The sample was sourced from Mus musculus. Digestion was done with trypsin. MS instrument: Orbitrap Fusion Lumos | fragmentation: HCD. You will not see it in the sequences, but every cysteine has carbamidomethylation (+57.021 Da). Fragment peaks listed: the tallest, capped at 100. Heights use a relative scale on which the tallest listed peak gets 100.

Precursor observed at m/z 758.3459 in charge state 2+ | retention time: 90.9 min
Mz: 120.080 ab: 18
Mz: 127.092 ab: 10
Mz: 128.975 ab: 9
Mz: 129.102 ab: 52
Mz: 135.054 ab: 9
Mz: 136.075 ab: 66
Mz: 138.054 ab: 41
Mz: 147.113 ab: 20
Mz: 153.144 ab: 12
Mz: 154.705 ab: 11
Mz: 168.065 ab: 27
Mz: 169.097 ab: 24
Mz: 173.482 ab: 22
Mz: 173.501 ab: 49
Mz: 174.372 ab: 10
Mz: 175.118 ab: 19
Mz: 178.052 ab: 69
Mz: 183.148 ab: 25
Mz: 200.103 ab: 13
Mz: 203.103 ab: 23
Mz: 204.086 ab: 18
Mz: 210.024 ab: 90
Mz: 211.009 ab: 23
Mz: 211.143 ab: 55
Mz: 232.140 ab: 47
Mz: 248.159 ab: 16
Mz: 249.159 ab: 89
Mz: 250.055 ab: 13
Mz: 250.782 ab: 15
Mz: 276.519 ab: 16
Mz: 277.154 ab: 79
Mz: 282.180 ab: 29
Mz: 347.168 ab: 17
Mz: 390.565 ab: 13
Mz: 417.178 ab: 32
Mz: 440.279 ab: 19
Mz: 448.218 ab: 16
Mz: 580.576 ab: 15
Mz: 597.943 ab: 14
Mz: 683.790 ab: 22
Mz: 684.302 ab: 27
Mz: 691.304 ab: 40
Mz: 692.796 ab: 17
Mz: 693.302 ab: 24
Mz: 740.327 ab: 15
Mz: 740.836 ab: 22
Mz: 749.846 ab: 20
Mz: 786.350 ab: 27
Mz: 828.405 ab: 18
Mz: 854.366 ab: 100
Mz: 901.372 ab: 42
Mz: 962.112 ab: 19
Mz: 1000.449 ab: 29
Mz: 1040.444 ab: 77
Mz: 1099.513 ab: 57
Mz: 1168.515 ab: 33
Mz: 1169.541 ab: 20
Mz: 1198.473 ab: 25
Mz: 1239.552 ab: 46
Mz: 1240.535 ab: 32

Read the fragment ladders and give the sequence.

Neutral mass 1514.677 Da (precursor m/z 758.3459, 2+).

We read the y series from the C-terminus, starting from water plus a proton (19.018):
y1 175.118: +156.100 = R
y2 232.140: +57.022 = G
y3 347.168: +115.028 = a gap consistent with D
y4 448.218: +101.050 = T
y6 691.304: +243.086 = a gap that fits D + Q, or E + N, or G + W (order open)
y7 854.366: +163.062 = Y
y8 1040.444: +186.078 = W
y9 1168.515: +128.071 = Q
y10 1239.552: +71.037 = A
From the final y ion to the full peptide (MH+): 276.13 = a gap that fits L/I + Y (order open)

b fragments, read from the N-terminus, starting with one proton (1.007):
b2 277.154: +276.147 = a gap that fits L/I + Y (order open)
b? 1169.541: +892.387 = a gap of unknown composition
Beyond the last b ion, up to the whole peptide (MH+, less water): 328.13 = a gap of unknown composition

Together the steps give [276.147]AQWY[243.086]T[115.028]GR, with each open stretch written as its mass.

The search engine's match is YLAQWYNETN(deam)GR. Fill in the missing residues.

YL weighs 276.147, for the gap of 276.147.
NE weighs 243.086, for the gap of 243.086.
N(deam) weighs 115.027, for the gap of 115.028.
The peptide's calculated mass is 1514.679 Da.

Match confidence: 99%
Peak annotations: {"immonium Y": 136.075, "y1": 175.118, "y2": 232.140, "a2": 249.159, "b2": 277.154, "y3": 347.168, "y4": 448.218, "y6": 691.304, "precursor-NH3(2+)": 749.846, "y7": 854.366, "y8": 1040.444, "y9": 1168.515, "b9": 1169.541, "y10": 1239.552}